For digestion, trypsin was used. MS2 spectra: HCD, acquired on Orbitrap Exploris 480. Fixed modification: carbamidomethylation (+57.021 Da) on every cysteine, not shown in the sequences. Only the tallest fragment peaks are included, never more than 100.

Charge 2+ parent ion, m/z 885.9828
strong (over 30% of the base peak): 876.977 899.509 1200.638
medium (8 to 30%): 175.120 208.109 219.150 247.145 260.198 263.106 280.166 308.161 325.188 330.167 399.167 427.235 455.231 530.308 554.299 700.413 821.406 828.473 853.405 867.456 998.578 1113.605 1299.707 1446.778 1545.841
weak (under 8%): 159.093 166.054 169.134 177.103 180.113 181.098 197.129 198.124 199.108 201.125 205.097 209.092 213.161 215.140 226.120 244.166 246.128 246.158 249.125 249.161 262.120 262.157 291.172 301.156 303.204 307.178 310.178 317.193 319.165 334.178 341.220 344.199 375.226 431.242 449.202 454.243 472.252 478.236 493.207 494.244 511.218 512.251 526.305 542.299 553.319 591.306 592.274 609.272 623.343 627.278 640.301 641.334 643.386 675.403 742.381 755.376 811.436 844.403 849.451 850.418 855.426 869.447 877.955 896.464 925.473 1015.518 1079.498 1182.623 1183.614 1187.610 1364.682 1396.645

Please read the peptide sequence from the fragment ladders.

The precursor is at m/z 885.9828, its charge is 2+, and its neutral mass is 1769.951 Da.

y series (read from the C-terminus; start 19.018, water plus a proton):
y1 175.120: +156.102 = R
y2 246.158: +71.038 = A
y3 317.193: +71.035 = A
y4 431.242: +114.049 = N
y5 530.308: +99.066 = V
y6 643.386: +113.078 = L/I
y7 700.413: +57.027 = G
y8 828.473: +128.060 = Q
y9 899.509: +71.036 = A
y10 998.578: +99.069 = V
y11 1113.605: +115.027 = D
y12 1200.638: +87.033 = S
y13 1299.707: +99.069 = V
y14 1446.778: +147.071 = F
y15 1545.841: +99.063 = V
End of the y ladder to MH+: 225.12 = maybe P + Q; order not shown

The b series goes from the N-terminus, and its starting value is a proton (1.007):
b2 226.120: +225.113 = maybe P + Q; order not shown
b3 325.188: +99.068 = V
b4 472.252: +147.064 = F

So far the sequence reads [225.113 Da]VFVSDVAQGLVNAAR, with masses in place of the unread parts. I and L are not distinguished.

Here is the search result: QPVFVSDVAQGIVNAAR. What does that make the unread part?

QP weighs 225.111, for the gap of 225.113.
Peptide mass: 1769.942 Da (calculated).

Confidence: high, 99%
Peak identities: PV-CO internal (169.134); y1 (175.120); PV internal (197.129); a2 (198.124); b2-H2O (208.109); b2-NH3 (209.092); IV internal (213.161); VF-CO internal (219.150); b2 (226.120); y2 (246.158); VF internal (247.145); b3-H2O (307.178); b3-NH3 (308.161); y3 (317.193); b3 (325.188); FVS internal (334.178); PVF internal (344.199); y4 (431.242); FVSD internal (449.202); b4-H2O (454.243); b4-NH3 (455.231); b4 (472.252); y5 (530.308); b5-H2O (553.319); b5-NH3 (554.299); b6-NH3 (641.334); y6 (643.386); y7 (700.413); b7-H2O (755.376); y8 (828.473); b8-NH3 (855.426); prec-H2O²⁺ (876.977); y9 (899.509); b9-H2O (925.473); y10 (998.578); y11 (1113.605); y12-H2O (1182.623); y12-NH3 (1183.614); y12 (1200.638); y13 (1299.707); y14 (1446.778); y15 (1545.841)